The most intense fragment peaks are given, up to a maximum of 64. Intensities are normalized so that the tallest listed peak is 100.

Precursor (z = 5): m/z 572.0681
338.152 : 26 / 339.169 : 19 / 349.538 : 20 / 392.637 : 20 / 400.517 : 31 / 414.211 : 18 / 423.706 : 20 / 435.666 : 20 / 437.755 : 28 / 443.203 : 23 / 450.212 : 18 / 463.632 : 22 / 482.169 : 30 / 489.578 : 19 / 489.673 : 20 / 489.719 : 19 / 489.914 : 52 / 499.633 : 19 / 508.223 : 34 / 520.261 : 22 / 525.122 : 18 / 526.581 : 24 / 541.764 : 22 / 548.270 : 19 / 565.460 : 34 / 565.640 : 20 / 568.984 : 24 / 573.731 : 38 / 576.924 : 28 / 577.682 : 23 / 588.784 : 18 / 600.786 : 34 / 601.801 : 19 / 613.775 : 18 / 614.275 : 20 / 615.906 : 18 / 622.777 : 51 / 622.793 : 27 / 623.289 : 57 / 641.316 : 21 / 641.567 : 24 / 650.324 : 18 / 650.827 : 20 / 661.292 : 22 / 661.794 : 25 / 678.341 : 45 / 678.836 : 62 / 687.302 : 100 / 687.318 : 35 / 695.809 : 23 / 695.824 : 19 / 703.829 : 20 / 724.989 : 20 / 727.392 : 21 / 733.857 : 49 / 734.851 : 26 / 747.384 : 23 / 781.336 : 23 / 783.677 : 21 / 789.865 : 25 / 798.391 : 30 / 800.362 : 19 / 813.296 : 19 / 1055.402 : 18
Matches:
- REQEERDAETEQGPTHGHGWLHEK (0.60)
Precursor neutral mass: 2855.304 Da
Annotation:
b11^2 687.302
b10^2 622.777
y13-17^2 733.857
y12^2 678.341
y9-18^2 541.764
y11-17^2 641.316
b10-17^2 614.275
b3 414.211
b10-18^2 613.775

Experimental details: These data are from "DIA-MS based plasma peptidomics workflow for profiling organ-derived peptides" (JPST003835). Taxon: Mus musculus. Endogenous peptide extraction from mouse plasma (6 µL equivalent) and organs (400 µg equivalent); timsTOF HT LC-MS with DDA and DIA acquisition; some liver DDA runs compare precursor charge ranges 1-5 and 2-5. Conditions of this sample: material: plasma; extract: endogenous peptide extract. Data were acquired on peptides that had not been treated with a protease. MS instrument: timsTOF HT.